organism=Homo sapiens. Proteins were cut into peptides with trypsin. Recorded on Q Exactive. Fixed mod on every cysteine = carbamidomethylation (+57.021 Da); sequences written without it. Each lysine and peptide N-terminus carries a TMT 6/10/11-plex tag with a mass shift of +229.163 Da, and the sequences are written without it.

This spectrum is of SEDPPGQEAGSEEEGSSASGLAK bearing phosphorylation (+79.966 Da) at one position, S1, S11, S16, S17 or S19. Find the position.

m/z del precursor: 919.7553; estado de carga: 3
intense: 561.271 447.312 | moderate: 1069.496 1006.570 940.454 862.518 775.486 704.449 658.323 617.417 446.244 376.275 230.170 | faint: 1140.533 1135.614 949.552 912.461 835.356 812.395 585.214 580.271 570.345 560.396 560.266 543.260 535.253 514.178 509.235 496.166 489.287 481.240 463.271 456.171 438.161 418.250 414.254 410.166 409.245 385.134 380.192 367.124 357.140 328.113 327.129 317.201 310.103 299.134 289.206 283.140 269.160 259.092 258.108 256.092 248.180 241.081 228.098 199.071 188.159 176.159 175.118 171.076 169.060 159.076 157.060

The site is S11, that is, SEDPPGQEAGS(ph)EEEGSSASGLAK. S11 fits y8 at 949.552, y9 at 1006.570 and y10 at 1135.614; the alternative, S16, fails to. The observation of y7 at 862.518, y8 at 949.552 and y9 at 1006.570 is consistent with S11 and inconsistent with S17. A fit to y5 at 704.449, y6 at 775.486 and y7 at 862.518 is obtained with S11 and not with S19.

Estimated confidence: very high
Annotated peaks: b3 (561.271) | y2 (447.312) | cleaved tag (230.170) | y1 (376.275) | y5 (704.449) | y4 (617.417) | b4 (658.323) | y6 (775.486) | b2 (446.244) | b8 (1069.496) | b7 (940.454) | y7 (862.518) | y9 (1006.570) | b6 (812.395) | y3 (560.396) | PPGQE internal (509.235) | EE-H2O internal (241.081) | b9 (1140.533) | b3-H2O (543.260) | PPGQ internal (380.192) | y8 (949.552) | PGQ internal (283.140) | b1 (317.201) | EE internal (259.092) | a2 (418.250) | a1 (289.206) | y10 (1135.614) | QE internal (258.108) | PPGQEA internal (580.271) | a7 (912.461) | SA internal (159.076)